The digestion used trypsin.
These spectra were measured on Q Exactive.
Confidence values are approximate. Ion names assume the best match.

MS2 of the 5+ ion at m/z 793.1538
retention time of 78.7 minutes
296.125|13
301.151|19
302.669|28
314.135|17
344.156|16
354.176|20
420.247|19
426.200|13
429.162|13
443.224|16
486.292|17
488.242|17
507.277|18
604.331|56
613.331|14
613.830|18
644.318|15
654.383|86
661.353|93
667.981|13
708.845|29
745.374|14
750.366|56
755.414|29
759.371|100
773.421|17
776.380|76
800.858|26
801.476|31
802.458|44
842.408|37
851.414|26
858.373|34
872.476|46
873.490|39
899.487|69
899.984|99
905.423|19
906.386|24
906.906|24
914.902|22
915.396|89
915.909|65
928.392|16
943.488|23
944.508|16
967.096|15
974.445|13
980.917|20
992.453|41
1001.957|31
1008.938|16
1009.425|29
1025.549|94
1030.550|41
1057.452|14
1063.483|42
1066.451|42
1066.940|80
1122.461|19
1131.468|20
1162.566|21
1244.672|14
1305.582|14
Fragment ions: 420.247 y4, 507.277 y5 +S, 604.331 y6 +P, 302.669 y6 2+, 661.353 y7 +G, 776.380 y8 +D, 905.423 y9 +E, 992.453 y10 +S, 1063.483 y11 +A, 1162.566 y12 +V, 800.858 y16 2+, 858.373 y17 2+ +N(+0.98), 915.396 y18 2+ +N, 980.917 y19 2+ +M, 1009.425 y20 2+ +G, 1066.451 y21 2+ +N, 708.845 b13 2+, 759.371 b14 2+ +T, 851.414 b16 2+ +PS, 667.981 b19 3+ +ENG, 967.096 b27 3+, 974.445 y10-H2O, 906.386 y18-H2O 2+, 1057.452 y21-H2O 2+, 1122.461 y22-NH3 2+, 750.366 b14-H2O 2+, 842.408 b16-H2O 2+, 296.125 PSE-H2O internal, 314.135 PSE internal
Peptide call: VIEKDASEASKEETPSENGMNN(+0.98)GDHEVASEDGPSSVSK
ID confidence: fairly high
Also possible: VIEKDASEASKEETPSEN(+0.98)GMNNGDHEVASEDGPSSVSK, very low
Too few site-determining ions to place the modification firmly.
Molecular formula: C159H253N45O71S | Calculated monoisotopic mass: 3960.7291 Da | Cleavages seen: 18 of 37 | Residues the ladder does not order: V1-E13, P15-S16, G23-E26, S35-K38